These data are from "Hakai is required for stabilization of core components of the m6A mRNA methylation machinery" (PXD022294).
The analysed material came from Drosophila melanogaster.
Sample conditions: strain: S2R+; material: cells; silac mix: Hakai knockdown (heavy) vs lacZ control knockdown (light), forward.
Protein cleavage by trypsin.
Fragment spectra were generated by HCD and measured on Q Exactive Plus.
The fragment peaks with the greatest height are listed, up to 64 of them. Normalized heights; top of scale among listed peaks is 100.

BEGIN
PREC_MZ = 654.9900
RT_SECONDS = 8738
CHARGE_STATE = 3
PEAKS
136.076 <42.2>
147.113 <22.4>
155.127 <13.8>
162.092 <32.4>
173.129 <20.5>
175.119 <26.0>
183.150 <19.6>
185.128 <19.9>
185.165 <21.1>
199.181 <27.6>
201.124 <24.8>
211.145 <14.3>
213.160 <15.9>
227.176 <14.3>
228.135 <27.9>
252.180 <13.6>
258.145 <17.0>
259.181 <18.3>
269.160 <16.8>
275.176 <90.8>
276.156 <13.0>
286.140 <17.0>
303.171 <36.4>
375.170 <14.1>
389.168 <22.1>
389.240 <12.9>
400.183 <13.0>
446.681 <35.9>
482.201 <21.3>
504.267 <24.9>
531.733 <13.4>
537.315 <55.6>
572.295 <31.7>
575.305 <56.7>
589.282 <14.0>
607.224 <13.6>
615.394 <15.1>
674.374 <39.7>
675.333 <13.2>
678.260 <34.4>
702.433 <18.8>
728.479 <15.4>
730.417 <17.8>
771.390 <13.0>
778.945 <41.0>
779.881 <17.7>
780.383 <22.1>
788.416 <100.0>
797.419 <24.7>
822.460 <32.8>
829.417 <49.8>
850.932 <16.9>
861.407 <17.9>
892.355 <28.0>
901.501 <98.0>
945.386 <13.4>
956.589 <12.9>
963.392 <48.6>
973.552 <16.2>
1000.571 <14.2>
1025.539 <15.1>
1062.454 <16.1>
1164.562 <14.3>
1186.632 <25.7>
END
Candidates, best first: {"QMAEM[Oxidation]AVDAVLNVADIEK": "70%", "QM[Oxidation]AEMAVDAVLNVADIEK": "30%"}
Too few site-determining ions to place the modification firmly.
Precursor neutral mass: 1961.948 Da
Fragment assignments for the first candidate:
m/z 147.113: y1+
m/z 258.145: y2-H2O+
m/z 276.156: y2+
m/z 286.140: int AVD
m/z 389.240: y3+
m/z 400.183: int NVAD
m/z 504.267: y4+
m/z 575.305: y5+
m/z 607.224: b5+
m/z 674.374: y6+
m/z 678.260: b6+
m/z 771.390: y7-NH3+
m/z 788.416: y7+
m/z 892.355: b8+
m/z 901.501: y8+
m/z 945.386: b9-H2O+
m/z 963.392: b9+
m/z 1000.571: y9+
m/z 1062.454: b10+
m/z 1186.632: y11+